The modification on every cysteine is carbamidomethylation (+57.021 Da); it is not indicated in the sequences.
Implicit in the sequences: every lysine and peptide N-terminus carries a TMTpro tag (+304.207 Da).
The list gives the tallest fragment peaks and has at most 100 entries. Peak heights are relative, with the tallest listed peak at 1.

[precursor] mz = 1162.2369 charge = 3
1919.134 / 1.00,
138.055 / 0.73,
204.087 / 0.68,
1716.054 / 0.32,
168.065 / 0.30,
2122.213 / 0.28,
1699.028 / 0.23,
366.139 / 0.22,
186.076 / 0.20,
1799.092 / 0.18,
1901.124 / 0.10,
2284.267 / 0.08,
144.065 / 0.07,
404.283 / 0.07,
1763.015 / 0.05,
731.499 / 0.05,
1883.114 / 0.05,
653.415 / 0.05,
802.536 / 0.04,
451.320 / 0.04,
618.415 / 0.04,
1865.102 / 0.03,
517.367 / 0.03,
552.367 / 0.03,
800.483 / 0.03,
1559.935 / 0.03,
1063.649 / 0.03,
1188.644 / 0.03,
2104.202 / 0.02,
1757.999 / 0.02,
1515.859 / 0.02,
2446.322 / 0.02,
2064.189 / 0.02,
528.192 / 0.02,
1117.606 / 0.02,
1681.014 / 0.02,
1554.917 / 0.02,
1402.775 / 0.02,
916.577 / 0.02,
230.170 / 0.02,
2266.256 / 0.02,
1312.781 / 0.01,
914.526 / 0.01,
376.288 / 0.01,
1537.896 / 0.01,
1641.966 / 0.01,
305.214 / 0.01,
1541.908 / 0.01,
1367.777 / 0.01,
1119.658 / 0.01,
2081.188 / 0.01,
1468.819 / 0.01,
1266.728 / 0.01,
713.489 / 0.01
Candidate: VLTLANFTTK with an N-glycan of about 1769 Da, composition not settled
Conf.: 0.90
Measured neutral mass: 3483.689 Da
Ions assigned: 451.32: y1+ | 552.37: y2+ | 653.42: y3+ | 800.48: y4+ | 914.53: y5+ | 1312.78: y9+ | 404.28: b1+ | 517.37: b2+ | 618.42: b3+ | 731.50: b4+ | 802.54: b5+ | 916.58: b6+ | 1063.65: b7+ | 713.49: b4-H2O+ | 376.29: a1+ | 138.06: ox HexNAc fragment | 144.07: ox HexNAc fragment | 168.07: ox HexNAc-2H2O | 186.08: ox HexNAc-H2O | 204.09: ox HexNAc | 366.14: ox HexHexNAc | 528.19: ox Hex2HexNAc | 1716.05: Y0+ | 1919.13: Y1+ | 2122.21: Y2+ | 2284.27: Y3+ | 2446.32: Y4+ | 305.21: whole tag

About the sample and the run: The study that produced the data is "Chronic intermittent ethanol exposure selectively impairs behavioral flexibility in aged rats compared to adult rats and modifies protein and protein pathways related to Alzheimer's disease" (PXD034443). Species of origin: Rattus norvegicus. The digesting enzyme was trypsin. The peptides were measured on Q Exactive HF.